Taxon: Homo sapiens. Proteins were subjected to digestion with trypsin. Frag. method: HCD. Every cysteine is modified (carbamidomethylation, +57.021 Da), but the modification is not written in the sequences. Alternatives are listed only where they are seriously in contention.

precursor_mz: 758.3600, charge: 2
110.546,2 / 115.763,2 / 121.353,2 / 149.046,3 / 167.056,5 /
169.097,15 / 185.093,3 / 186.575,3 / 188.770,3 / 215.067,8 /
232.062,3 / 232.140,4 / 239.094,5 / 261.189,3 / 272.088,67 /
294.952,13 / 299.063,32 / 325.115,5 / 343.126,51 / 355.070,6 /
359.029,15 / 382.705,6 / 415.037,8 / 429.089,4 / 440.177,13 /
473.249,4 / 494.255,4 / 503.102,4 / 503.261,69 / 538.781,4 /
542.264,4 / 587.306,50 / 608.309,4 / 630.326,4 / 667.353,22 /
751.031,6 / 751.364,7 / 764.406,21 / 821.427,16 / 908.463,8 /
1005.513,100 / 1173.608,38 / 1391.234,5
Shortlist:
1. [+42.0106]-GDGAPAPSGPPPPGSGR (0.90)
Molecular formula: C64H98N20O23
Calculated monoisotopic mass: 1514.7114 Da
Share of listed intensity explained: 78%
Cleavages seen: 11 of 16
Taxon: Homo sapiens
Order not shown by the fragments: G1-D2, P13-S15, G16-R17
What each peak is: int(AP) at 169.097, int(PS) at 185.093, b2 at 215.067, y2 at 232.140, b3 at 272.088, b4-18 at 325.115, b4 at 343.126, y8^2 at 382.705, b5 at 440.177, y5 at 473.249, y11-18^2 at 494.255, y11^2 at 503.261, y12^2 at 538.781, y13^2 at 587.306, y7 at 667.353, y8 at 764.406, y9 at 821.427, y10 at 908.463, y11 at 1005.513, y13 at 1173.608